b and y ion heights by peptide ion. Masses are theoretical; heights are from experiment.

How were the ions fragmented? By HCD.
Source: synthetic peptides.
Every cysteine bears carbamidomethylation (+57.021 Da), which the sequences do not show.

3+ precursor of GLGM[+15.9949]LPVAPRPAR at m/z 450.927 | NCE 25
BEGIN PEAKS
171.11 | 9 "b2"
228.13 | 4 "b3"
334.20 | 2 "y6^2"
375.17 | 3 "b4"
432.26 | 54 "y8^2"
488.25 | 1 "b5"
488.81 | 33 "y9^2"
562.32 | 10 "y10^2"
590.83 | 100 "y11^2"
END PEAKS

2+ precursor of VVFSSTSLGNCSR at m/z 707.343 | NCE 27
BEGIN PEAKS
175.12 | 6 "y1"
199.14 | 84 "b2"
262.15 | 2 "y2"
346.21 | 23 "b3"
422.18 | 7 "y3"
433.24 | 12 "b4"
491.22 | 3 "y9^2"
536.22 | 16 "y4"
593.25 | 98 "y5"
608.27 | 40 "y11^2"
657.81 | 3 "y12^2"
706.33 | 45 "y6"
708.36 | 3 "b7"
793.36 | 58 "y7"
894.41 | 62 "y8"
981.44 | 63 "y9"
1068.47 | 88 "y10"
1215.54 | 100 "y11"
END PEAKS

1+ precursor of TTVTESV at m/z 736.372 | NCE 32
BEGIN PEAKS
118.09 | 18 "y1"
203.10 | 100 "b2"
205.12 | 96 "y2"
302.17 | 33 "b3"
403.22 | 40 "b4"
435.21 | 27 "y4"
532.26 | 13 "b5"
END PEAKS

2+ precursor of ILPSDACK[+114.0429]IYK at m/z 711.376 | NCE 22
BEGIN PEAKS
227.18 | 6 "b2"
598.29 | 100 "y9^2"
654.83 | 4 "y10^2"
896.47 | 1 "y6"
1098.52 | 1 "y8"
1195.58 | 15 "y9"
END PEAKS

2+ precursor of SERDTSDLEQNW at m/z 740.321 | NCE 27
BEGIN PEAKS
205.10 | 55 "y1"
217.08 | 4 "b2"
319.14 | 73 "y2"
373.18 | 7 "b3"
396.16 | 6 "b7^2"
447.20 | 18 "y3"
452.70 | 12 "b8^2"
488.21 | 6 "b4"
517.23 | 28 "b9^2"
576.24 | 5 "y4"
581.25 | 18 "b10^2"
589.26 | 12 "b5"
632.28 | 1 "y10^2"
638.28 | 20 "b11^2"
676.29 | 12 "b6"
689.33 | 2 "y5"
791.32 | 67 "b7"
904.40 | 72 "b8"
1033.44 | 100 "b9"
1161.50 | 77 "b10"
1263.56 | 1 "y10"
1275.54 | 36 "b11"
END PEAKS

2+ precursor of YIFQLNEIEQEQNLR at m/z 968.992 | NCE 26
BEGIN PEAKS
175.12 | 18 "y1"
277.15 | 36 "b2"
402.25 | 15 "y3"
424.22 | 16 "b3"
552.28 | 22 "b4"
659.35 | 23 "y5"
665.37 | 19 "b5"
787.41 | 21 "y6"
908.45 | 16 "b7"
916.45 | 79 "y7"
1029.53 | 46 "y8"
1158.57 | 33 "y9"
1272.62 | 100 "y10"
1385.70 | 68 "y11"
1513.76 | 23 "y12"
1660.83 | 23 "y13"
END PEAKS

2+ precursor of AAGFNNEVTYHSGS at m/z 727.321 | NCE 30
BEGIN PEAKS
106.05 | 2 "y1"
143.08 | 29 "b2"
163.07 | 2 "y2"
200.10 | 46 "b3"
250.10 | 5 "y3"
347.17 | 11 "b4"
387.16 | 82 "y4"
461.21 | 8 "b5"
550.23 | 37 "y5"
554.24 | 4 "y10^2"
575.26 | 5 "b6"
602.77 | 2 "b11^2"
627.77 | 4 "y11^2"
646.29 | 2 "b12^2"
651.27 | 100 "y6"
656.28 | 4 "y12^2"
691.80 | 4 "y13^2"
704.30 | 9 "b7"
750.34 | 63 "y7"
803.37 | 4 "b8"
879.38 | 27 "y8"
904.42 | 1 "b9"
993.43 | 32 "y9"
1107.47 | 44 "y10"
1204.54 | 1 "b11"
1254.54 | 4 "y11"
1311.56 | 13 "y12"
END PEAKS

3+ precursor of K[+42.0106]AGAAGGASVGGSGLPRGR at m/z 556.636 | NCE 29
BEGIN PEAKS
242.15 | 10 "b2"
299.17 | 10 "b3"
370.21 | 5 "b4"
441.25 | 3 "b5"
521.79 | 3 "y11^2"
557.31 | 3 "y12^2"
585.82 | 5 "y13^2"
614.33 | 32 "y14^2"
649.85 | 37 "y15^2"
685.37 | 13 "y16^2"
713.88 | 100 "y17^2"
749.40 | 33 "y18^2"
856.47 | 1 "y9"
END PEAKS

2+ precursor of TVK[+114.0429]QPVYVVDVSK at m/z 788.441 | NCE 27
BEGIN PEAKS
147.11 | 10 "y1"
201.12 | 5 "b2"
234.14 | 6 "y2"
333.21 | 2 "y3"
443.26 | 27 "b3"
448.24 | 6 "y4"
547.31 | 5 "y5"
571.32 | 14 "b4"
646.38 | 5 "y6"
688.38 | 53 "y11^2"
737.92 | 5 "y12^2"
767.44 | 3 "b6"
809.44 | 12 "y7"
908.51 | 3 "y8"
1005.56 | 100 "y9"
1128.64 | 3 "b9"
1133.62 | 28 "y10"
1375.76 | 10 "y11"
END PEAKS

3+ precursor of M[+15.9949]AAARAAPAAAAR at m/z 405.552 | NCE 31
BEGIN PEAKS
175.12 | 33 "y1"
219.08 | 13 "b2"
246.16 | 5 "y2"
278.66 | 31 "y6^2"
294.65 | 8 "b6^2"
317.19 | 23 "y3"
330.17 | 8 "b7^2"
388.23 | 51 "y4"
427.75 | 8 "y9^2"
459.27 | 59 "y5"
463.27 | 36 "y10^2"
498.79 | 100 "y11^2"
534.31 | 67 "y12^2"
556.32 | 67 "y6"
588.29 | 5 "b6"
627.36 | 5 "y7"
659.33 | 21 "b7"
698.39 | 13 "y8"
END PEAKS

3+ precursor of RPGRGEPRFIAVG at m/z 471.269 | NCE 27
BEGIN PEAKS
175.11 | 23 "y2"
234.15 | 16 "b4^2"
254.16 | 4 "b2"
262.66 | 5 "b5^2"
327.18 | 100 "b6^2"
380.23 | 4 "y7^2"
453.75 | 8 "b8^2"
527.29 | 1 "b9^2"
579.82 | 3 "y11^2"
583.83 | 4 "b10^2"
619.35 | 27 "b11^2"
628.35 | 52 "y12^2"
668.88 | 8 "b12^2"
759.45 | 40 "y7"
945.52 | 4 "y9"
END PEAKS